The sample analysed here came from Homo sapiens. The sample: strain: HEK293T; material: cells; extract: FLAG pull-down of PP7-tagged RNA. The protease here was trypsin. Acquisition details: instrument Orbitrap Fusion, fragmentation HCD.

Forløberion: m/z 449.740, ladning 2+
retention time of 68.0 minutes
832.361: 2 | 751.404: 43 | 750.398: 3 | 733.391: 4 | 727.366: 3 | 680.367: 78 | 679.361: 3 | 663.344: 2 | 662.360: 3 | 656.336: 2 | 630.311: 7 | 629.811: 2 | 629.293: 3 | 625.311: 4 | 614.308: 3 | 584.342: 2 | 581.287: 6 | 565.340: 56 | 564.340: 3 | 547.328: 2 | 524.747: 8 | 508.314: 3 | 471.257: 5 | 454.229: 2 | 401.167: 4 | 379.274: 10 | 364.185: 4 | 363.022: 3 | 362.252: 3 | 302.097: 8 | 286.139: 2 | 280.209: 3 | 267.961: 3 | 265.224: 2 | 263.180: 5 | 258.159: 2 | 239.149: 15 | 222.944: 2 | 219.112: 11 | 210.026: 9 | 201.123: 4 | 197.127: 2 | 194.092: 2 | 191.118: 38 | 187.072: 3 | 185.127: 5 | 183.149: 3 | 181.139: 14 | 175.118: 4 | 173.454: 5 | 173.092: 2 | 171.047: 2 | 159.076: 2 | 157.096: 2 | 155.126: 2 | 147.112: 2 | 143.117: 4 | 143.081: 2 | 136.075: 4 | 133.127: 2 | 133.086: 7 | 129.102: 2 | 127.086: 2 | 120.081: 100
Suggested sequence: FADGEVVR(+6.02)
Reliability: near certain
Competing matches: none close
PTMs: a heavy SILAC label on R8 | Calculated monoisotopic mass: 897.4652 Da | Intensity explained: 72% | Cleavages seen: 7 of 7 | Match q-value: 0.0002 | Source protein: Delta(14)-sterol reductase LBR (LBR, Q14739) | Residues: 6-13 | Taxon: Homo sapiens | Residues whose order the peaks leave open: none
Peak identities:
832.361: 2 (n/a) | 751.404: 43 (y7) | 750.398: 3 (n/a) | 733.391: 4 (y7-H2O) | 727.366: 3 (n/a) | 680.367: 78 (y6) | 679.361: 3 (n/a) | 663.344: 2 (y6-NH3) | 662.360: 3 (y6-H2O) | 656.336: 2 (n/a) | 630.311: 7 (n/a) | 629.811: 2 (n/a) | 629.293: 3 (n/a) | 625.311: 4 (n/a) | 614.308: 3 (n/a) | 584.342: 2 (n/a) | 581.287: 6 (n/a) | 565.340: 56 (y5) | 564.340: 3 (n/a) | 547.328: 2 (y5-H2O) | 524.747: 8 (n/a) | 508.314: 3 (y4) | 471.257: 5 (n/a) | 454.229: 2 (n/a) | 401.167: 4 (int. DGEV) | 379.274: 10 (y3) | 364.185: 4 (n/a) | 363.022: 3 (n/a) | 362.252: 3 (y3-NH3) | 302.097: 8 (int. DGE) | 286.139: 2 (int. GEV) | 280.209: 3 (y2) | 267.961: 3 (n/a) | 265.224: 2 (n/a) | 263.180: 5 (y2-NH3) | 258.159: 2 (n/a) | 239.149: 15 (n/a) | 222.944: 2 (n/a) | 219.112: 11 (b2) | 210.026: 9 (n/a) | 201.123: 4 (n/a) | 197.127: 2 (n/a) | 194.092: 2 (n/a) | 191.118: 38 (a2) | 187.072: 3 (int. AD) | 185.127: 5 (n/a) | 183.149: 3 (n/a) | 181.139: 14 (y1) | 175.118: 4 (n/a) | 173.454: 5 (n/a) | 173.092: 2 (n/a) | 171.047: 2 (n/a) | 159.076: 2 (int. AD-CO) | 157.096: 2 (n/a) | 155.126: 2 (n/a) | 147.112: 2 (n/a) | 143.117: 4 (n/a) | 143.081: 2 (n/a) | 136.075: 4 (n/a) | 133.127: 2 (n/a) | 133.086: 7 (n/a) | 129.102: 2 (n/a) | 127.086: 2 (n/a) | 120.081: 100 (immonium F)